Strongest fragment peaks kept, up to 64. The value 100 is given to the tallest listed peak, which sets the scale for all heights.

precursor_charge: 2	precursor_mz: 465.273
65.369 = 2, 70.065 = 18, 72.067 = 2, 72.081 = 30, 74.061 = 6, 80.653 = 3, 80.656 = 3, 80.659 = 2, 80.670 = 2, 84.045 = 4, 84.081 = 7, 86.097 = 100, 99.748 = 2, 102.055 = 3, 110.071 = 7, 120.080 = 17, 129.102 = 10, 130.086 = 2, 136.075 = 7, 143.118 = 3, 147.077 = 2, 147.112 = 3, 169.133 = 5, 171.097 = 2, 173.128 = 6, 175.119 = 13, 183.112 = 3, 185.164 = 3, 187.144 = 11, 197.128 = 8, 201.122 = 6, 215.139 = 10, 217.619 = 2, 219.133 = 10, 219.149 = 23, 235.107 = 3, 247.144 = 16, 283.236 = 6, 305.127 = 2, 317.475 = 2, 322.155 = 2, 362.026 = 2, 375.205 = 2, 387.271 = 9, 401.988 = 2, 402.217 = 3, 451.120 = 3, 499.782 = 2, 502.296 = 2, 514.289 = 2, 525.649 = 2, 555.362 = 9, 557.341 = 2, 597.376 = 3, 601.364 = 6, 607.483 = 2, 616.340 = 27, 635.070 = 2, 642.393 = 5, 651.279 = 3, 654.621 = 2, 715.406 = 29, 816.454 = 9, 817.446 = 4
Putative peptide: LTVNDIVR 0.99
Mods: none
Monoisotopic mass: 928.5342 Da
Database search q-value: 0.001
Precursor neutral mass: 928.531 Da
Annotation:
72.081 imm(V)
74.061 imm(T)
86.097 imm(L/I)
173.128 TV-CO internal
175.119 y1
183.112 TV-H2O internal
187.144 a2
197.128 b2-H2O
201.122 TV internal
215.139 b2
387.271 y3
502.296 y4
616.340 y5
715.406 y6
816.454 y7

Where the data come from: Taxonomy: Schistosoma mansoni. Sample conditions: material: esophageal fragment of adult worm; time: adult, 45 days after mouse infection. Digestion enzyme: trypsin. Instrument for these spectra: Q Exactive HF.